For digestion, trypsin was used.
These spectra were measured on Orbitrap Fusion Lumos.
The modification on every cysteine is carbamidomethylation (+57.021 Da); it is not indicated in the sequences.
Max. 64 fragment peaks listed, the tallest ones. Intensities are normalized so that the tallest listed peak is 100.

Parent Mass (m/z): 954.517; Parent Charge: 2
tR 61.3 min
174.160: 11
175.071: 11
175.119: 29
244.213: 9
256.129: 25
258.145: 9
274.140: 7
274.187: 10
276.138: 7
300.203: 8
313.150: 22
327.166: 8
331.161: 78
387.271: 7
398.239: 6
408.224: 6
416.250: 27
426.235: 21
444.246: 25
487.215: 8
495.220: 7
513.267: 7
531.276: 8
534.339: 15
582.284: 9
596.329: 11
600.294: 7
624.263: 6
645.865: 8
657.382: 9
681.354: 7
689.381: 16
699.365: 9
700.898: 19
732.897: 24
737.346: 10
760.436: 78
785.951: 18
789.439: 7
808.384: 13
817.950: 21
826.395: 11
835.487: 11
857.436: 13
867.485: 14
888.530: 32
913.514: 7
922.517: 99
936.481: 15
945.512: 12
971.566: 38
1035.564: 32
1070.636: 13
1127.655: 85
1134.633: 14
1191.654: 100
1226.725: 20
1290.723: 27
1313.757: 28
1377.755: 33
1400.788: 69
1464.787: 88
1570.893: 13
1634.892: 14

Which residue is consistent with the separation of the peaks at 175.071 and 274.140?
The separation is 99.069, consistent with valine (V) at residue mass 99.068.

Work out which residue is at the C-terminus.
It is arginine (R).

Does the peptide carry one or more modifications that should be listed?
Yes (oxidation on M11).

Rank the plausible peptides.
SSVGISSVGVM[+15.9949]KPEFIVR (very high, 99%)

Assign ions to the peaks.
175.119 = y1 | 274.187 = y2 | 387.271 = y3 | 534.339 = y4 | 760.436 = y6 | 888.530 = y7 | 1035.564 = y8 | 1134.633 = y9 | 1191.654 = y10 | 596.329 = y10^2 | 1290.723 = y11 | 645.865 = y11^2 | 1377.755 = y12 | 689.381 = y12^2 | 1464.787 = y13 | 732.897 = y13^2 | 789.439 = y14^2 | 1634.892 = y15 | 817.950 = y15^2 | 867.485 = y16^2 | 175.071 = b2 | 274.140 = b3 | 331.161 = b4 | 444.246 = b5 | 531.276 = b6 | 971.566 = y8-64 | 1070.636 = y9-64 | 1127.655 = y10-64 | 1226.725 = y11-64 | 1313.757 = y12-64 | 657.382 = y12-64^2 | 1400.788 = y13-64 | 700.898 = y13-64^2 | 1570.893 = y15-64 | 785.951 = y15-64^2 | 835.487 = y16-64^2 | 256.129 = b3-18 | 313.150 = b4-18 | 426.235 = b5-18 | 513.267 = b6-18 | 600.294 = b7-18 | 699.365 = b8-18 | 416.250 = a5 | 922.517 = parent-64^2 | 945.512 = parent-18^2 | 258.145 = internal GIS | 276.138 = internal M[+15.9949]K

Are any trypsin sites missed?
No.